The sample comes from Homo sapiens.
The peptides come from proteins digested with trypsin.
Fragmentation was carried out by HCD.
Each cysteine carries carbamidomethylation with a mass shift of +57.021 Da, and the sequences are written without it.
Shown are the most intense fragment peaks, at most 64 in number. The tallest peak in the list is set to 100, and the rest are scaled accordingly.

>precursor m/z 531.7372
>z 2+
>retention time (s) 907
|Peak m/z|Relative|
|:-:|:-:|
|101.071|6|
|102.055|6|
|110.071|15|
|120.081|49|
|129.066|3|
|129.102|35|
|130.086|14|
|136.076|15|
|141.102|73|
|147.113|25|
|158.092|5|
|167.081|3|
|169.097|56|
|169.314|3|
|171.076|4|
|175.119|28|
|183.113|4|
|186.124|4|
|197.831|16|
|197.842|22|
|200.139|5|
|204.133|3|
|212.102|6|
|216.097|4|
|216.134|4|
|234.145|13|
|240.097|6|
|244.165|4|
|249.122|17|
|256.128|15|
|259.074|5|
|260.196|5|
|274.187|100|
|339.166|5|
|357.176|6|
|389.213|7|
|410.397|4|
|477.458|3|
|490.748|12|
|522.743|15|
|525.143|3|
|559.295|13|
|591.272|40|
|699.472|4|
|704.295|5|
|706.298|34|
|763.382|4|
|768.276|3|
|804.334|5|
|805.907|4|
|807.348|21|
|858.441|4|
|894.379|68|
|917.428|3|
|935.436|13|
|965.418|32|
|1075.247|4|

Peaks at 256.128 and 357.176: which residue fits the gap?
They sit 101.048 apart, and that matches threonine (T) (residue mass 101.048).

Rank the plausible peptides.
PASTN(deam)SDDVR (prob. 0.99)

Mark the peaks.
a2 = 141.102, y1-17 = 158.092, b2 = 169.097, y1 = 175.119, b3 = 256.128, y2 = 274.187, b4-18 = 339.166, b4 = 357.176, y3 = 389.213, y5 = 591.272, y6 = 706.298, y7 = 807.348, y8 = 894.379, y9 = 965.418

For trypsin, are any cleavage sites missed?
The peptide contains none.

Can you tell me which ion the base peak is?
The ion y2 accounts for m/z 274.187: the last 2 residues (VR), charge 1+.

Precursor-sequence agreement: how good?
Referenced to the computed m/z of 531.7385, the error is -2.5 ppm.